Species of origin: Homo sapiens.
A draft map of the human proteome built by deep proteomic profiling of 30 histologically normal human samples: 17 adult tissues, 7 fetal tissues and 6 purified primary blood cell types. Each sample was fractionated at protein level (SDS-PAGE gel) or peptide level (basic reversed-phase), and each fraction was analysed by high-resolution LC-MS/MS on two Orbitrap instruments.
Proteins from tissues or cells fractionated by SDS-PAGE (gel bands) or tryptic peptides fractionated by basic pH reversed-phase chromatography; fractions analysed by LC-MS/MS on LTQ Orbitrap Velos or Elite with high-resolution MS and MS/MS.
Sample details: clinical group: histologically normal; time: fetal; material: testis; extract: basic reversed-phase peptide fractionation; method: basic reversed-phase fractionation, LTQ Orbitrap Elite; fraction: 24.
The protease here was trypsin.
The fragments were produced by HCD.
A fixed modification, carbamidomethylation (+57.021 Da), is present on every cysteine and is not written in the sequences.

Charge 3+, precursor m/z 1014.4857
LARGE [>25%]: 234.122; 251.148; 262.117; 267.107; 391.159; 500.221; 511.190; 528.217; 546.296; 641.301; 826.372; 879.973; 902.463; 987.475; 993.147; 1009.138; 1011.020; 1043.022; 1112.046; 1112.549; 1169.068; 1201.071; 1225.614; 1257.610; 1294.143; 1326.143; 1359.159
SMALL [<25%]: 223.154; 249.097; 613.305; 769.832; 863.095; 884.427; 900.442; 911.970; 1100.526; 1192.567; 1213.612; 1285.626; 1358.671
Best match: NFEHLNSDFDRYLLLM[Oxidation]DLQDRNEK
Reliability: 0.90
PTMs: oxidation on M16
Formula: C132H201N37O44S
Theoretical neutral mass: 3040.4349 Da
Measured neutral mass: 3040.435 Da
Stretches of unproven order: N1-F2, N6-S7, F9-D10, R11-Y12, L14-D17, L18-D20, R21-K24
Fragment annotation: y4 = 546.296, y7 = 902.463, y14^2 = 911.970, y16^2 = 1043.022, y17^2 = 1100.526, y19^2 = 1201.071, y20^2 = 1257.610, y21^2 = 1326.143, y21^3 = 884.427, b2 = 262.117, b3 = 391.159, b4 = 528.217, b5 = 641.301, b12^2 = 769.832, b13^2 = 826.372, y10-CH4SO = 1213.612, y14-CH4SO^2 = 879.973, y16-CH4SO^2 = 1011.020, y19-CH4SO^2 = 1169.068, y20-CH4SO^2 = 1225.614, y21-CH4SO^2 = 1294.143, b4-NH3 = 511.190, a2 = 234.122, a4 = 500.221, a5 = 613.305, prec-CH4SO^3 = 993.147, int(HL-CO) = 223.154, int(EH-H2O) = 249.097, int(HL) = 251.148, int(EH) = 267.107